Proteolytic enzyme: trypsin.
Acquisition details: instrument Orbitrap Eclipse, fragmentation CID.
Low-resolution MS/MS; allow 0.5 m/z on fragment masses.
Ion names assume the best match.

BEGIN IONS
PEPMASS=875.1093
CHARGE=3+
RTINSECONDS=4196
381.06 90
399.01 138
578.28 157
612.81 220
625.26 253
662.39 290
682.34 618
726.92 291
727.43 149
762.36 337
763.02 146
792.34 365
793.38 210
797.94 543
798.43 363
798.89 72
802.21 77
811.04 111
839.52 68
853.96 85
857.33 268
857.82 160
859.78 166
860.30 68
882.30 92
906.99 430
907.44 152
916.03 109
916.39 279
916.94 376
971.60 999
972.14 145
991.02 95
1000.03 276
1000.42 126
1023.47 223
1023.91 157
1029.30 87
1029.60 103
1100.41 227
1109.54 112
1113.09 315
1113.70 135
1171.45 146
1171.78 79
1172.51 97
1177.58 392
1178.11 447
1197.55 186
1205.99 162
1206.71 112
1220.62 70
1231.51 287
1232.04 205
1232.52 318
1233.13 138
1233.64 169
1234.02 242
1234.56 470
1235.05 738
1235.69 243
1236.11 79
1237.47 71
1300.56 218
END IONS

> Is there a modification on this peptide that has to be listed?
Reportable modification: yes; a TMTpro tag on the N-terminus and a TMTpro tag on K6.

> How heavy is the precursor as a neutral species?
The m/z less the proton mass (1.00728), all multiplied by 3, is 2622.306 Da.

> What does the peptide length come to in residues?
Length: 20 residues.

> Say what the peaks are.
y4-H2O: 381.06
y4: 399.01
b3: 578.28
b6++: 612.81
y6: 625.26
b7++: 662.39
y7: 682.34
b8++: 726.92
b9++: 762.36
b5: 792.34
b5 isotope: 793.38
b10++: 797.94
y9: 882.30
b12++: 906.99
y15++: 916.94
b13++: 971.60
b14-H2O++: 991.02
b14++: 1000.03
y17++: 1023.47
y10: 1029.60
y11: 1100.41
y19++: 1109.54
b16++: 1113.09
y12: 1171.45
b17++: 1177.58
b18++: 1205.99
b19++: 1235.05
y13: 1300.56

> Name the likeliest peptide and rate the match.
(tmtpro)-TGDVDK(tmtpro)VEAAFAEGPEEGGH
Confidence: almost certain, 99%

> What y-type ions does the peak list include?
y4, y6, y7, y9, y10, y11, y12, y13, y15, y17 and y19.

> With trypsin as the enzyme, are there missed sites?
Yes, 1; the enzyme did not cut after K6.